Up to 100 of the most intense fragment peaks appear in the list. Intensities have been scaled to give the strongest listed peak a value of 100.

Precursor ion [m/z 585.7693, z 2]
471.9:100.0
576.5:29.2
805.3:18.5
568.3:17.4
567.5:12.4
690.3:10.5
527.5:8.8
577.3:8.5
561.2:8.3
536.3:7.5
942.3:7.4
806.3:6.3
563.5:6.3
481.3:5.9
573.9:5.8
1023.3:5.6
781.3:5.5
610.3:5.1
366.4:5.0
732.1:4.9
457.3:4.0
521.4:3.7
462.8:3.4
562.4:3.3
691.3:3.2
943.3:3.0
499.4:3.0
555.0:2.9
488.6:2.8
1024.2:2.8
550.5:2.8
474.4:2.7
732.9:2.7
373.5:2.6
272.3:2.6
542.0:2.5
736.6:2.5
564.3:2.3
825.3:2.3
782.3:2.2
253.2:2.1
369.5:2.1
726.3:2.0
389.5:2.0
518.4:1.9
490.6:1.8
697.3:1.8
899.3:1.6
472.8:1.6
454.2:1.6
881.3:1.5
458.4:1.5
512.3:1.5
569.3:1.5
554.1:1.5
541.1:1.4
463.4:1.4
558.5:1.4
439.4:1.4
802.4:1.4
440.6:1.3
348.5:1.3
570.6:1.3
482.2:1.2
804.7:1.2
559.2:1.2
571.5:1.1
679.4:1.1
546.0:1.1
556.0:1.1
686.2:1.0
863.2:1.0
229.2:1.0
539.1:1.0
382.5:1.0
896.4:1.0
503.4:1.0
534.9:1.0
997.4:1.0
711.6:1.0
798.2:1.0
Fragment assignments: 474.4 (y4), 561.2 (y5), 690.3 (y6), 805.3 (y7), 471.9 (y8(2+)), 536.3 (y9(2+)), 481.3 (b4), 610.3 (b5), 527.5 (y9-H2O(2+)), 576.5 (p-H2O(2+)), 482.2 (b4 13C), 562.4 (y5 13C), 691.3 (y6 13C), 806.3 (y7 13C)
Likeliest peptide: VEHDESTTPR (fairly high)
Modified residues: none; Elemental formula: C47H75N15O20; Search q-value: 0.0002; From protein: CTLH domain-containing protein (BEMITA_LOCUS7703, A0A9P0ACE7); Residues: 199-208; Order not shown by the fragments: T7-R10

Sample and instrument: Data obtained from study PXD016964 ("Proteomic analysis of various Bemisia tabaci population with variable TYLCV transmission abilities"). The sample derives from Bemisia tabaci. Recorded for this sample: material: whole adult insects; medium: cotton seedlings. The digestion used trypsin. The mass spectrometer used for acquisition was LTQ Orbitrap Velos. Fragments were measured at unit resolution, so match them within 0.5 m/z.